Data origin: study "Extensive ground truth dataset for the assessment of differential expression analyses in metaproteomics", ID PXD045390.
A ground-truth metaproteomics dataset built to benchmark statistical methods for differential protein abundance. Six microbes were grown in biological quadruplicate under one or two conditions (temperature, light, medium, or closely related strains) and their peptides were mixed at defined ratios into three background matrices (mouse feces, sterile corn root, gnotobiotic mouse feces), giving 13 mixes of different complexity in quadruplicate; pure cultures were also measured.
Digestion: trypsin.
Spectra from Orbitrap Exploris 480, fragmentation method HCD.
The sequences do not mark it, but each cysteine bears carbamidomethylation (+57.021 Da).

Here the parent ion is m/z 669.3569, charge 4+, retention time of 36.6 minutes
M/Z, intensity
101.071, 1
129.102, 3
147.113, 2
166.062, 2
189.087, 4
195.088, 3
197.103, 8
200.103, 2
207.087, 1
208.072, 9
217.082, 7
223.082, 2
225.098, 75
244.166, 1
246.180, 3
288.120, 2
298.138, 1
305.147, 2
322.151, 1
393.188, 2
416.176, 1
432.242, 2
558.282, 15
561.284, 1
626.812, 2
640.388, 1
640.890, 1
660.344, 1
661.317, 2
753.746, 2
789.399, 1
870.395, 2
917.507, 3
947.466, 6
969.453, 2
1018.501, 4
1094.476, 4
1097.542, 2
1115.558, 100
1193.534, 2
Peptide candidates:
  SEAQPEAKPEAEQPVTQEKPKKPK 0.90
Modifications: none
Calculated monoisotopic mass: 2673.3974 Da
Precursor error: +0.4 ppm
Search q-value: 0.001
Precursor neutral mass: 2673.398 Da
Matched peaks:
101.07: imm Q
129.10: y1-H2O
147.11: y1
189.09: a2
217.08: b2
244.17: y2
288.12: b3
416.18: b4
640.39: y11(2+)
640.89: y11(2+)+i
753.75: y20(3+)
917.51: y16(2+)
Probably mixed in: SHPAGTEVEGEVK [z=2] - b2 225.10, y2 246.18, b3 322.15, b4 393.19, y4 432.24, y5 561.28, y7 789.40, y9 947.47, y10 1018.50, b11 1094.48, y11 1115.56